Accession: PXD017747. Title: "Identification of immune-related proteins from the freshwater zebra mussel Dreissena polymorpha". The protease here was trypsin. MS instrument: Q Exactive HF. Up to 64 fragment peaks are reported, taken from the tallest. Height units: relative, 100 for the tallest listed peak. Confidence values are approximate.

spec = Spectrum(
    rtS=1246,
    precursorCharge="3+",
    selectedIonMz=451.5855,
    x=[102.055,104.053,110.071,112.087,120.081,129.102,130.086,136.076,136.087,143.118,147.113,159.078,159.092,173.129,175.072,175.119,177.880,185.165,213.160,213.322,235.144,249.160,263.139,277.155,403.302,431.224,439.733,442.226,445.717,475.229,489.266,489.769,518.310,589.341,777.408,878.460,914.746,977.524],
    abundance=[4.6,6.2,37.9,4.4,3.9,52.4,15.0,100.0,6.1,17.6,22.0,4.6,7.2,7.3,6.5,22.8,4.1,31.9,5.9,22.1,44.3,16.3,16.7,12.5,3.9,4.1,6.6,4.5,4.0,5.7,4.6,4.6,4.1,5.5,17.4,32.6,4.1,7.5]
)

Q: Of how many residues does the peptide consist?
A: A total of 12 residues.

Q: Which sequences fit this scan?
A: VYLVTGSDDKKK (confidence 0.99)

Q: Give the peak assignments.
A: 147.113 y1 +K, 403.302 y3 +KK, 777.408 y7, 878.460 y8 +T, 439.733 y8 2+, 977.524 y9 +V, 489.266 y9 2+, 263.139 b2 +VY, 129.102 y1-H2O, 130.086 y1-NH3, 235.144 a2, 159.078 internal TG, 185.165 internal LV-CO, 213.160 internal LV, 249.160 internal YL-CO, 277.155 internal YL, 136.076 imm(Y), 489.769 y9 2+ 13C

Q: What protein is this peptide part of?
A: non-specific serine/threonine protein kinase (DPMN_129770, A0A9D4K0U8), residues 21 to 32.

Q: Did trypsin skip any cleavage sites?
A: Yes; the enzyme missed 2, after K10 and K11.

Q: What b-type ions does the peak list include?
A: b2.

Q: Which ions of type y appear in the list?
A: y1, y3, y7, y8 and y9.